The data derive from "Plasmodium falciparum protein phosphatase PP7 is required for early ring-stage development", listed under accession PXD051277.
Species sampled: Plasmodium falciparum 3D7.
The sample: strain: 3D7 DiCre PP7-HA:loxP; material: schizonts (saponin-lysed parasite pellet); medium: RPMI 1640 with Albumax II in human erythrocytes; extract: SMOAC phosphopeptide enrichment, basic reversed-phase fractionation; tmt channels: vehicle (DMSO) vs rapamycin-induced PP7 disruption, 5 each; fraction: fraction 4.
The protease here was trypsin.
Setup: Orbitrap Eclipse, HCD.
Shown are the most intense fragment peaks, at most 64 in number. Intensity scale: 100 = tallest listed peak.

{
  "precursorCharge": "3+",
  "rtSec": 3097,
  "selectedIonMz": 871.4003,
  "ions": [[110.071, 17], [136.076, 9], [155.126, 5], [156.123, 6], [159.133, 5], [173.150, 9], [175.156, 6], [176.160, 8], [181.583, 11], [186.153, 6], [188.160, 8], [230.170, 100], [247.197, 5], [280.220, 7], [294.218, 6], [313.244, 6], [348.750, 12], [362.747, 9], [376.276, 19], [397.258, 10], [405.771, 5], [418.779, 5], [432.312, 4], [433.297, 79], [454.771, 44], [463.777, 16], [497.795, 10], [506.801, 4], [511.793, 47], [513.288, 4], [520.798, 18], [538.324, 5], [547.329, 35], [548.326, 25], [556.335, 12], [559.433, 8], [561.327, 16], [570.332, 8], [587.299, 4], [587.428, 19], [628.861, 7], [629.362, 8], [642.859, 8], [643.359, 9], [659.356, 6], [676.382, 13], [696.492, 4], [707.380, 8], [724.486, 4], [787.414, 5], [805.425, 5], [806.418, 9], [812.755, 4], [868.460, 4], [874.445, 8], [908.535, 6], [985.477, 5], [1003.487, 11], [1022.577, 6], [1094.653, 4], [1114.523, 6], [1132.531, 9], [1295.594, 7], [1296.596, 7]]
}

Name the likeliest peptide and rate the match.
(tmt)-K(tmt)HS(ph)DNVYEES(ph)EQDGK(tmt) (very high, 99%)

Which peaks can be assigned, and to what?
mz,ion
230.170,cleaved tag
433.297,y2
511.793,b5-H3PO4²⁺
454.771,b4-H3PO4²⁺
548.326,y3
376.276,y1
587.428,b1
110.071,Imm-H
561.327,b6-H3PO4²⁺
676.382,y4
1003.487,y7-H3PO4
397.258,b3-H3PO4²⁺
362.747,b2²⁺
1132.531,y8-H3PO4
136.076,Imm-Y
643.359,b7-H3PO4²⁺ 13C
642.859,b7-H3PO4²⁺
559.433,a1
707.380,b8-H3PO4²⁺
1296.596,y9-H3PO4 13C
1295.594,y9-H3PO4
659.356,y4-NH3
908.535,b4-H3PO4
1022.577,b5-H3PO4
294.218,b1²⁺
787.414,y5-H2O
805.425,y5
696.492,a2
724.486,b2

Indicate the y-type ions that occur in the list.
y1, y2, y3, y4 and y5.

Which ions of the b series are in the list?
b1 and b2.